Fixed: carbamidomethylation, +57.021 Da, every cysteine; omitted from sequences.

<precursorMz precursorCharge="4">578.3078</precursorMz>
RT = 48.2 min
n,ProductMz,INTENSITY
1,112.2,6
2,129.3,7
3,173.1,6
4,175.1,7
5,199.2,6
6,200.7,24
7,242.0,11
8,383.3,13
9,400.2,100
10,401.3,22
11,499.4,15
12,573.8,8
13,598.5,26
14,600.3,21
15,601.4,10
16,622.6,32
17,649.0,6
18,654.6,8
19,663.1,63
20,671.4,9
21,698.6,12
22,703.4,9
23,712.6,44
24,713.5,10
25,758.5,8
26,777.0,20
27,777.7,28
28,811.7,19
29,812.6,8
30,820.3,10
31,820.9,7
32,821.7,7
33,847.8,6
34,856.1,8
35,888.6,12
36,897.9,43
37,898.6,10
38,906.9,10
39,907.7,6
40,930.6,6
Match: KGIAGADRPTIDEVESATVPGAR (90%)
Calculated monoisotopic mass: 2309.1975 Da | Intensity explained: 64% | Protein: Chemotaxis protein MotA (Motility protein A) (motA, A0A1S1P3J9) | Protein's organism: Methylorubrum extorquens | Measured neutral mass: 2309.202 Da | Residues whose order the peaks leave open: K1-D12, P20-A22
Matched peaks: 175.1 = y1, 200.7 = y4(2+), 383.3 = y4-17, 400.2 = y4, 401.3 = y4 M+1, 499.4 = y5, 573.8 = precursor-18(4+), 598.5 = b12(2+), 600.3 = y6, 601.4 = y6 M+1, 663.1 = b13(2+), 671.4 = y7, 712.6 = b14(2+), 758.5 = y8, 777.0 = b15(2+), 811.7 = b16-18(2+), 820.3 = b16(2+), 856.1 = b17(2+), 906.9 = y17(2+) or b18(2+)

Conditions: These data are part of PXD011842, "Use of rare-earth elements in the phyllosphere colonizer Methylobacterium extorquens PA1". Sample source (organism): Methylorubrum extorquens PA1. Recorded for this sample: strain: PA1; material: bacterial cells. Proteins were subjected to digestion with trypsin. Tandem mass spectra were obtained on Orbitrap Fusion by means of HCD fragmentation. Low-resolution MS/MS; allow 0.5 m/z on fragment masses.